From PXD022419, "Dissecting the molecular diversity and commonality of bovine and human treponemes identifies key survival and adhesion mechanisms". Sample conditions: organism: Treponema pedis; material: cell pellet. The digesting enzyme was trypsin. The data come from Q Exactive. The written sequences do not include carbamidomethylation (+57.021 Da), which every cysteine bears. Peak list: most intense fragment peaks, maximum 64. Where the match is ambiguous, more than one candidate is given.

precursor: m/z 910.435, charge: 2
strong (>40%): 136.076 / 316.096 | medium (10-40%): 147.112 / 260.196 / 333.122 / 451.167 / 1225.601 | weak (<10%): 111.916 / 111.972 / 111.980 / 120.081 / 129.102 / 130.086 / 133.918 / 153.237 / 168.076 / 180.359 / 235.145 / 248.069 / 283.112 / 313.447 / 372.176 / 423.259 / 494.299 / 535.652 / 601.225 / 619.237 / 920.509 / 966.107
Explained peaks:
147.112 y1
260.196 y2
423.259 y3
494.299 y4
1225.601 y10
333.122 b3
129.102 y1-H2O
130.086 y1-NH3
168.076 b2-H2O
316.096 b3-NH3
248.069 SC internal
372.176 IEE internal
136.076 Y immonium
Sequence: QGM[Oxidation]YVSCIEEIAYLK [very likely, 90%]
Mods: oxidation on M3
Elemental formula: C80H126N18O26S2
Calculated monoisotopic mass: 1818.8532 Da
Explained intensity: 72%
Cleavages seen: 6 of 14
Protein: Glucose-1-phosphate thymidylyltransferase (rfbA, S6A2J2)